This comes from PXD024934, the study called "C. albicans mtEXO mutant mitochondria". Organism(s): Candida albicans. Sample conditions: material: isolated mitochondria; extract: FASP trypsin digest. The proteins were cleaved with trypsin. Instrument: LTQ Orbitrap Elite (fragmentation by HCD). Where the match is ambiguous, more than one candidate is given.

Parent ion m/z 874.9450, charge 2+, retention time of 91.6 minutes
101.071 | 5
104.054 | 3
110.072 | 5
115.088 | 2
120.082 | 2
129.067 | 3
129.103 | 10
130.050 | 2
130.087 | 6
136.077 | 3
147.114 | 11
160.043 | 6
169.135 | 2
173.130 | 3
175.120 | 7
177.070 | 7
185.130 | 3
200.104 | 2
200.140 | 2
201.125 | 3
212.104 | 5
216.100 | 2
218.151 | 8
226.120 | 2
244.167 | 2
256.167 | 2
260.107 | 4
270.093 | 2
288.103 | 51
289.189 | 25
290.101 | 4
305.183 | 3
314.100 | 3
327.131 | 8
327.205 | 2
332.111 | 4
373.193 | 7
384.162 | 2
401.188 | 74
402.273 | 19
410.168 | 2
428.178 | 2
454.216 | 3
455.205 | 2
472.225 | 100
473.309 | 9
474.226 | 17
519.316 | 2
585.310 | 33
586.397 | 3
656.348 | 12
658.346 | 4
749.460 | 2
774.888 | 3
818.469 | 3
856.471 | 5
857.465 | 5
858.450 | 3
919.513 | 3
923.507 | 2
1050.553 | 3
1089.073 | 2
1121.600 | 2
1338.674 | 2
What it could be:
1. SLPNDTAMTGEITLTGK, 90%
Mods: none | Matched intensity: 10% | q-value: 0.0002 | Source protein: Lon protease homolog, mitochondrial (PIM1, Q5A6N1) | Residues: 972-988 | Order not fixed by the main ion series: S1-L2, P3-T6, G10-I12, T13-L14, T15-G16
Peak annotations:
m/z 147.114: y(1)
m/z 129.103: y(1)-H2O
m/z 130.087: y(1)-NH3
m/z 818.469: y(8)
m/z 774.888: y(15)²⁺
m/z 173.130: a(2)
m/z 919.513: y(9)
m/z 1050.553: y(10)
m/z 104.054: imm(M)
m/z 305.183: y(3)
m/z 201.125: b(2)
m/z 519.316: y(5)
m/z 1121.600: y(11)